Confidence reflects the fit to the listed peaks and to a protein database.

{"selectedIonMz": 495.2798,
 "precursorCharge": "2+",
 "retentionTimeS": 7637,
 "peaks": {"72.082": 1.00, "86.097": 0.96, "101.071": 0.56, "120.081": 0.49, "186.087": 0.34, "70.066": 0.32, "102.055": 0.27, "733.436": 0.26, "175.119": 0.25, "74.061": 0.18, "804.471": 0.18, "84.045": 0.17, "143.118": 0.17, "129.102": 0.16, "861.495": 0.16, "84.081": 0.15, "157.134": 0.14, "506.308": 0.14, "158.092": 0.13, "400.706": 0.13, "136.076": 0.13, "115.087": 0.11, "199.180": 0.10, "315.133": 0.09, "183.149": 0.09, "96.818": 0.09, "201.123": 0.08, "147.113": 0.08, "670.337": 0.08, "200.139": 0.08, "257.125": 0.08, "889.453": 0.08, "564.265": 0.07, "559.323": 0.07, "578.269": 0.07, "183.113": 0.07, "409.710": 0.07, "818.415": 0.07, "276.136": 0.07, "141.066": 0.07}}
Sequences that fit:
1. (+57.02)-AGAGGLAFIR (very likely)
Modified residues: carbamidomethylation on the N-terminus
Formula: C44H72N14O12
Calculated monoisotopic mass: 988.5454 Da
Bond coverage: 5 of 9
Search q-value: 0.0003
Precursor neutral mass: 988.545 Da
Fragment annotation:
175.12,y1
506.31,y4
733.44,y7
804.47,y8
861.50,y9
186.09,b2
257.13,b3
101.07,a1
158.09,a2
86.10,imm L/I
120.08,imm F

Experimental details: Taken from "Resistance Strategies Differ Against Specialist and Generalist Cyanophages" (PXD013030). Digestion was done with trypsin. Note that the data were acquired on Q Exactive with HCD fragmentation.